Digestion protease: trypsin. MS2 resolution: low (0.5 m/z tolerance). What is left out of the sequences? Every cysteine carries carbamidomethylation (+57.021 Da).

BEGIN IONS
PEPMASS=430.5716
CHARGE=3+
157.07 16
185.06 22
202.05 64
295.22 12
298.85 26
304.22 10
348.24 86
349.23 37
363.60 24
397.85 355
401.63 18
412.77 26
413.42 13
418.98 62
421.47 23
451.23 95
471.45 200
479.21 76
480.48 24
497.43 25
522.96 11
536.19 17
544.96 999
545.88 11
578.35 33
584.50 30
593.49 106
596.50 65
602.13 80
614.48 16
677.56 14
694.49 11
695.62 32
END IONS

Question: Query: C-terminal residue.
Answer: Lysine, K.

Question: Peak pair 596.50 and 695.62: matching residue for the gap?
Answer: The gap is 99.12, which matches valine (V), residue mass 99.07.

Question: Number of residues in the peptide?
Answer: Peptide length = 11 residues.

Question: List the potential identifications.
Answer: SNFFVVVNHVK
Confidence: very strong, 99%

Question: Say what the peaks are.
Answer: 497.43 -> y4, 596.50 -> y5 +V, 695.62 -> y6 +V, 471.45 -> y8^2+ +FV, 544.96 -> y9^2+ +F, 602.13 -> y10^2+ +N, 694.49 -> b6, 578.35 -> b5-NH3

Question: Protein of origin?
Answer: Homoserine dehydrogenase (metL, A0A0H3K8E1), residues 355 to 365.

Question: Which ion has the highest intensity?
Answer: m/z 544.96 is labelled y9^2+, which refers to the last 9 residues (FFVVVNHVK), charge 2+.